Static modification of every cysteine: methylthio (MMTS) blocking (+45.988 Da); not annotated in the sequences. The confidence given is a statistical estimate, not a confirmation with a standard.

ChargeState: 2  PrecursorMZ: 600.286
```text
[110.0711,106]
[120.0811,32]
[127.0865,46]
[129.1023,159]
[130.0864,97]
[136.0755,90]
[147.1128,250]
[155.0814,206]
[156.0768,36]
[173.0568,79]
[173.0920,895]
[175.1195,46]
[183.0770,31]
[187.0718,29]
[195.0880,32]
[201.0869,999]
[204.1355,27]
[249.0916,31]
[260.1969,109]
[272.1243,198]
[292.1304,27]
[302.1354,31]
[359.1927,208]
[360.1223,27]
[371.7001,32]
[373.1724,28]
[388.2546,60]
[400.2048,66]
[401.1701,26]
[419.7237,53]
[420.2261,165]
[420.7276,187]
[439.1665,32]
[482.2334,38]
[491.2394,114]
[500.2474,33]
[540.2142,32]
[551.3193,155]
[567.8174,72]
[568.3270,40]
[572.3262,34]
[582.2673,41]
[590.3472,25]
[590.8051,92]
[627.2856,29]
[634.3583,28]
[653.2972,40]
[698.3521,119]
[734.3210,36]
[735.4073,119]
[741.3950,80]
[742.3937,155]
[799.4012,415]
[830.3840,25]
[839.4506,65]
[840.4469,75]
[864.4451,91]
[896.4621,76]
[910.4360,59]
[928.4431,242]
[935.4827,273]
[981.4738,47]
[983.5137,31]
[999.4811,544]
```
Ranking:
  AEAETM[Oxidation]YQIK | 99%
Modifications: oxidation on M6
Theoretical neutral mass: 1198.5540 Da
Bond coverage: 8 of 9
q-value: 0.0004
Precursor neutral mass: 1198.557 Da
Residues whose order the peaks leave open: A1-E2
Interpreted peaks:
```text
[110.0711,106] <?>
[120.0811,32] <?>
[127.0865,46] <?>
[129.1023,159] <y1-18>
[130.0864,97] <y1-17>
[136.0755,90] <immonium Y>
[147.1128,250] <y1>
[155.0814,206] <?>
[156.0768,36] <?>
[173.0568,79] <?>
[173.0920,895] <a2>
[175.1195,46] <?>
[183.0770,31] <b2-18>
[187.0718,29] <?>
[195.0880,32] <?>
[201.0869,999] <b2>
[204.1355,27] <?>
[249.0916,31] <int(TM[Oxidation])>
[260.1969,109] <y2>
[272.1243,198] <b3>
[292.1304,27] <int(YQ)>
[302.1354,31] <int(AET)>
[359.1927,208] <?>
[360.1223,27] <?>
[371.7001,32] <?>
[373.1724,28] <a4>
[388.2546,60] <y3>
[400.2048,66] <y6^2+>
[401.1701,26] <b4>
[419.7237,53] <?>
[420.2261,165] <?>
[420.7276,187] <?>
[439.1665,32] <int(M[Oxidation]YQ)>
[482.2334,38] <?>
[491.2394,114] <y8-18^2+>
[500.2474,33] <y8^2+>
[540.2142,32] <int(TM[Oxidation]YQ)>
[551.3193,155] <y4>
[567.8174,72] <?>
[568.3270,40] <?>
[572.3262,34] <?>
[582.2673,41] <?>
[590.3472,25] <?>
[590.8051,92] <?>
[627.2856,29] <?>
[634.3583,28] <y5-64>
[653.2972,40] <?>
[698.3521,119] <y5>
[734.3210,36] <?>
[735.4073,119] <y6-64>
[741.3950,80] <?>
[742.3937,155] <?>
[799.4012,415] <y6>
[830.3840,25] <?>
[839.4506,65] <?>
[840.4469,75] <?>
[864.4451,91] <y7-64>
[896.4621,76] <?>
[910.4360,59] <y7-18>
[928.4431,242] <y7>
[935.4827,273] <y8-64>
[981.4738,47] <y8-18>
[983.5137,31] <?>
[999.4811,544] <y8>
```

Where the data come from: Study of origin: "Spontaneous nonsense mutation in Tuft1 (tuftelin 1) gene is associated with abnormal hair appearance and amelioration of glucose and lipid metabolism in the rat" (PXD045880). The specimen is from Rattus norvegicus. The sample: strain: BXH6 recombinant inbred; material: liver; genotype: Tuft1 nonsense mutant. Digest: trypsin. Mass spectrometer: Orbitrap Exploris 480. Fragmentation method: HCD.